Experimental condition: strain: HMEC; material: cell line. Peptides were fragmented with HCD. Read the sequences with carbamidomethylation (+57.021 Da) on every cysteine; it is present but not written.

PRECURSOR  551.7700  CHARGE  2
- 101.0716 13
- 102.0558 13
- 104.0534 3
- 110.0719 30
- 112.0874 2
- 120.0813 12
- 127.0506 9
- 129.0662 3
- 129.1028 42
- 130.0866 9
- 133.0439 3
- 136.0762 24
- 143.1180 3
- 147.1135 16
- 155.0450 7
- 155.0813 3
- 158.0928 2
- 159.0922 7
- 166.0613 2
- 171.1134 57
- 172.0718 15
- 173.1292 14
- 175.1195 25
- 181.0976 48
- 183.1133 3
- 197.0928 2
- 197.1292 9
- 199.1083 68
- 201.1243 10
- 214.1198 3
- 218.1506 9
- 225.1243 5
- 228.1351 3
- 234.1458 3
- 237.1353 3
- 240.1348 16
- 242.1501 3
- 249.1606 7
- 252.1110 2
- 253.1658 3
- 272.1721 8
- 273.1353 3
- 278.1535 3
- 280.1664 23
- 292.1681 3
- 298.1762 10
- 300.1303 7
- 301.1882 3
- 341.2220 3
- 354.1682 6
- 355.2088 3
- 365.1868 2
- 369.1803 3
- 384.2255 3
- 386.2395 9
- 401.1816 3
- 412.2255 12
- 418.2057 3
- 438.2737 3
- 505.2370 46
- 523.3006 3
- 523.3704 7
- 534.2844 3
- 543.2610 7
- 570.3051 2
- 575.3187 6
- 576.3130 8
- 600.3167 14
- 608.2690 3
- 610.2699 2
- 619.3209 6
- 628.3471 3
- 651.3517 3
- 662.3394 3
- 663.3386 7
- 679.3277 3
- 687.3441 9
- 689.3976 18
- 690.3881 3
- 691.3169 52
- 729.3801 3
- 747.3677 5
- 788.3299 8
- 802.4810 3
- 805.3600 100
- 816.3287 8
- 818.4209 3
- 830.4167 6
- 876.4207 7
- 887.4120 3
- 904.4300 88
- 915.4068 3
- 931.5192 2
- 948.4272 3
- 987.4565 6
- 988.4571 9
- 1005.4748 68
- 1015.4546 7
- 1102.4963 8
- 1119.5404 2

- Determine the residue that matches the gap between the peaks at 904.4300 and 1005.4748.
  The spacing of 101.0448 matches threonine (T), whose residue mass is 101.0477.

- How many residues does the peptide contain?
  Residues: 9.

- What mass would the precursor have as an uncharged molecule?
  That works out to 1101.525 Da: (m/z − 1.00728) × 2.

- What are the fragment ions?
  {"102.0558": "Imm-E", "112.0874": "Imm-R-NH3", "158.0928": "y1-NH3", "159.0922": "Imm-W", "171.1134": "a2", "173.1292": "int. TV-CO", "175.1195": "y1", "181.0976": "b2-H2O", "183.1133": "int. TV-H2O", "199.1083": "b2", "201.1243": "int. TV", "214.1198": "int. VN", "280.1664": "b3-H2O", "298.1762": "b3", "401.1816": "y3-NH3", "418.2057": "y3", "505.2370": "y4", "543.2610": "parent-NH3²⁺", "691.3169": "y5", "788.3299": "y6-NH3", "805.3600": "y6", "904.4300": "y7", "988.4571": "y8-NH3", "1005.4748": "y8"}

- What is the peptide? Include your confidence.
  PTVNWSNER
ID confidence: confident

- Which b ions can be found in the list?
  b2 and b3.

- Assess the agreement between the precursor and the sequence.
  The calculated m/z equals 551.7674; accordingly, the error equals +4.6 ppm.

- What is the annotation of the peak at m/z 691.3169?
  The signal at m/z 691.3169 is annotated y5: the last 5 residues (WSNER), charge 1+.